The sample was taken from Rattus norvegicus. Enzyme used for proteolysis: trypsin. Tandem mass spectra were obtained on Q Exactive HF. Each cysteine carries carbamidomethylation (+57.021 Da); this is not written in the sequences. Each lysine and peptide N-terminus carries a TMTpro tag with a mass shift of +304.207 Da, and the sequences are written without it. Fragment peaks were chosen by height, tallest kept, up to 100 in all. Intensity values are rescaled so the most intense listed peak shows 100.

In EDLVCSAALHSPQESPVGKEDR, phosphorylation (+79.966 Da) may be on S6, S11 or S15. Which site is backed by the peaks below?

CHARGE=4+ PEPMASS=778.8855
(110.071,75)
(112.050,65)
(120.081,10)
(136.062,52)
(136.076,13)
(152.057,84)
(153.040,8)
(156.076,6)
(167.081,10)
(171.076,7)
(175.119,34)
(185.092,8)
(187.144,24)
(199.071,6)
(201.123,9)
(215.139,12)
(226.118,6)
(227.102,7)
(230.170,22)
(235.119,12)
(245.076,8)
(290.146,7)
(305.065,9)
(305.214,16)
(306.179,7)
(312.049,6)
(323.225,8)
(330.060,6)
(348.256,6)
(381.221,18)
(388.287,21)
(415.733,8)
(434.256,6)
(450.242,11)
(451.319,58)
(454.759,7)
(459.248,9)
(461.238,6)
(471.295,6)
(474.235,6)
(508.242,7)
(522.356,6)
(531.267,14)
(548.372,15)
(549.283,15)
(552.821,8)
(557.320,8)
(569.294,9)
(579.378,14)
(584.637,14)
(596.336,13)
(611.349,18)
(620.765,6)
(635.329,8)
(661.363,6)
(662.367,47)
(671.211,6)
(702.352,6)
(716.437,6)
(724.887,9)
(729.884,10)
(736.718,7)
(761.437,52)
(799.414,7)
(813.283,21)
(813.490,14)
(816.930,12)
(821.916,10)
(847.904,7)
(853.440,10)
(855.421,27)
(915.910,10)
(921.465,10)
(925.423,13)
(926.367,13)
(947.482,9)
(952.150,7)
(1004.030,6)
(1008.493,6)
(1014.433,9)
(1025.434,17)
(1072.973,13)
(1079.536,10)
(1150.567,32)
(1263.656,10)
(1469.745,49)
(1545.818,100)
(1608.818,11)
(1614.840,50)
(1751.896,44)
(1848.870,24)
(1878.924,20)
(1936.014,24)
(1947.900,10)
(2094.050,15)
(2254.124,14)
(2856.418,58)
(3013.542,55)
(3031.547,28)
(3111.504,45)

Judged by y(8)(2+) at 596.336, y(10)(2+) at 724.887 and y(11) at 1545.818, the fit is to S11 and not to S15. Localization to S11 is in line with b(7) at 1079.536, b(8) at 1150.567 and b(9) at 1263.656; localization to S6 is not. The location is S11: EDLVCSAALHS[+79.9663]PQESPVGKEDR.

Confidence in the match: 0.99
Assignments: 175.119 is y(1) +R; 290.146 is y(2) +D; 454.759 is y(5)(2+) +GKE; 552.821 is y(7)(2+) +PV; 596.336 is y(8)(2+) +S; 724.887 is y(10)(2+) +QE; 1545.818 is y(11) +P; 702.352 is y(16)(3+); 855.421 is y(20)(3+); 434.256 is b(1) +E; 549.283 is b(2) +D; 662.367 is b(3) +L; 761.437 is b(4) +V; 921.465 is b(5) +C; 1008.493 is b(6) +S; 1079.536 is b(7) +A; 1150.567 is b(8) +A; 1263.656 is b(9) +L; 1614.840 is y(12)-H3PO4; 847.904 is y(12)-H2O(2+); 1751.896 is y(13)-H3PO4; 1936.014 is y(15)-H3PO4; 1004.030 is y(16)-H3PO4(2+); 2254.124 is y(18)-H3PO4; 531.267 is b(2)-H2O; 1469.745 is b(11)-H3PO4; 110.071 is imm(H); 305.214 is tag ion